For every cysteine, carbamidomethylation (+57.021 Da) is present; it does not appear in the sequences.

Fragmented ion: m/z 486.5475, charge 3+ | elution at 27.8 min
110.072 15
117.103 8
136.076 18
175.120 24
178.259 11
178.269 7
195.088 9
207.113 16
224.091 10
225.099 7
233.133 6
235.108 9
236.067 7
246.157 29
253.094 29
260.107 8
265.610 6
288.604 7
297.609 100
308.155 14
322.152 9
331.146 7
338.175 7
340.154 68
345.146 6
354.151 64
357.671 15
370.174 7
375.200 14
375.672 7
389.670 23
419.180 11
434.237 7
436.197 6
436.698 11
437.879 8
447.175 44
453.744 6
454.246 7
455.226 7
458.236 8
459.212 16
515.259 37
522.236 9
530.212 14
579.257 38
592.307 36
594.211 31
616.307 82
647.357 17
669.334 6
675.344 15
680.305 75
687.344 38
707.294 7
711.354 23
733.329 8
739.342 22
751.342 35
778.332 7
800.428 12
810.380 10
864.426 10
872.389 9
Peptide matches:
- DHGHM[+15.9949]LATGM[+15.9949]EAR, confident
Elemental formula: C57H92N20O21S2; Monoisotopic mass: 1456.6187 Da; Precursor error: +1.3 ppm; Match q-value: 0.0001; From protein: Pyruvate dehydrogenase E1 component subunit alpha (pdhA1, Q2K8W7); Species: Rhizobium etli; Precursor neutral mass: 1456.621 Da; Order taken from the database: D1-H2, G3-H4
Peak assignments: imm H 110.072; y_1 175.120; int(HG) 195.088; b_4++ 224.091; a_2 225.099; y_2 246.157; b_2 253.094; b_5-H2O++ 288.604; b_5++ 297.609; b_6-H2O++ 345.146; b_6++ 354.151; y_3 375.200; b_7++ 389.670; a_4 419.180; b_4 447.175; y_4-CH4SO 458.236; y_5-CH4SO 515.259; y_4 522.236; b_5-CH4SO 530.212; y_5 579.257; b_5 594.211; y_6-CH4SO 616.307; y_6 680.305; y_7-CH4SO 687.344; b_6 707.294; y_7-H2O 733.329; y_7 751.342; b_7 778.332; y_8-CH4SO 800.428; y_8 864.426

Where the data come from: Derived from Rhizobium etli CFN 42. The sample: strain: CFN42; material: free-living cells; setting: free-living culture; time: 6 h growth; medium: minimal medium with ammonium chloride and succinate. Digestion enzyme: trypsin. The instrument was LTQ, and the fragmentation method was HCD.